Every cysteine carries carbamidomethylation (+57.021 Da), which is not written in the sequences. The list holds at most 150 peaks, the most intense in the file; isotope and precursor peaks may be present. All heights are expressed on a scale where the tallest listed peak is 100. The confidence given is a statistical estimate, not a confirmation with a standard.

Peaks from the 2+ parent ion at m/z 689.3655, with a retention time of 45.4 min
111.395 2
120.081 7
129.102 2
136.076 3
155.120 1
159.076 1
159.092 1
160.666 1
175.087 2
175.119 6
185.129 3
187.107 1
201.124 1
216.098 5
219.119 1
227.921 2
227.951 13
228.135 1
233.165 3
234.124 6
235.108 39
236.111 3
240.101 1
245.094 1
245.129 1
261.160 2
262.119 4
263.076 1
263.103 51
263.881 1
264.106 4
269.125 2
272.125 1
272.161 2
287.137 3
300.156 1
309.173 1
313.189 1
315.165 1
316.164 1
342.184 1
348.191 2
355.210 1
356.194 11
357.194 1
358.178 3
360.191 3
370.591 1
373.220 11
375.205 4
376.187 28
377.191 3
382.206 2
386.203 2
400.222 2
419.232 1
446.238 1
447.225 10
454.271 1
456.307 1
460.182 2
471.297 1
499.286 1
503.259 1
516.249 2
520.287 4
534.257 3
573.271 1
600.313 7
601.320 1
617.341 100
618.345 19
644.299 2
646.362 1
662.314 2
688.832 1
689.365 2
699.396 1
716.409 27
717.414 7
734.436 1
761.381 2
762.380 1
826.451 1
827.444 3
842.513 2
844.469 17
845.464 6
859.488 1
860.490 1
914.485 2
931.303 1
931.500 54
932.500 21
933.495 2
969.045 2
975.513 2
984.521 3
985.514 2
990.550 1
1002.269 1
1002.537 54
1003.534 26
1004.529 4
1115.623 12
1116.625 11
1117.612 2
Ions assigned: 175.12 is y1 +R; 373.22 is y3 +PT; 520.29 is y4 +F; 617.34 is y5 +P; 716.41 is y6 +V; 844.47 is y7 +Q; 931.50 is y8 +S; 1002.54 is y9 +A; 1115.62 is y10 +L; 263.10 is b2 +N[+0.9840]F; 376.19 is b3 +L; 447.23 is b4 +A; 534.26 is b5 +S; 662.31 is b6 +Q; 761.38 is b7 +V; 355.21 is y3-H2O; 356.19 is y3-NH3; 503.26 is y4-NH3; 600.31 is y5-NH3; 826.45 is y7-H2O; 827.44 is y7-NH3; 984.52 is y9-H2O; 245.09 is b2-H2O; 358.18 is b3-H2O; 516.25 is b5-H2O; 644.30 is b6-H2O; 235.11 is a2; 348.19 is a3; 419.23 is a4; 689.37 is precursor^2+; 159.08 is int AS; 185.13 is int LA; 216.10 is int SQ; 228.14 is int QV; 233.17 is int FL-CO; 245.13 is int PF; 261.16 is int FL; 269.13 is int ASQ-H2O; 272.16 is int LAS; 287.14 is int ASQ; 315.17 is int SQV; 342.18 is int PFP; 386.20 is int ASQV; 400.22 is int LASQ; 120.08 is immonium F; 236.11 is a2 isotope; 264.11 is b2 isotope; 357.19 is y3-NH3 isotope; 377.19 is b3 isotope; 601.32 is y5-NH3 isotope; 618.35 is y5 isotope; 717.41 is y6 isotope; 762.38 is b7 isotope; 845.46 is y7 isotope; 932.50 is y8 isotope; 933.50 is y8 2nd isotope; 1003.53 is y9 isotope; 1004.53 is y9 2nd isotope; 1116.63 is y10 isotope
Matches:
1. N[+0.9840]FLASQVPFPTR (99%)
Mods: deamidation on N1
Molecular formula: C64H96N16O18
Theoretical neutral mass: 1376.7089 Da
Cleavages seen: 9 of 11
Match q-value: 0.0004
Source protein: 3-hydroxyacyl-CoA dehydrogenase type-2 (Hsd17b10, G5BAY5)
Position in protein: 215-226
Organism: Heterocephalus glaber
Precursor neutral mass: 1376.716 Da

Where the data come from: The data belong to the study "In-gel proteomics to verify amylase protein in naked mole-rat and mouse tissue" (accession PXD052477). Species listed for the study: Mus musculus and Heterocephalus glaber. Sample details: extract: in-gel tryptic digest. The digestion used trypsin. Setup: Orbitrap Exploris 480, HCD.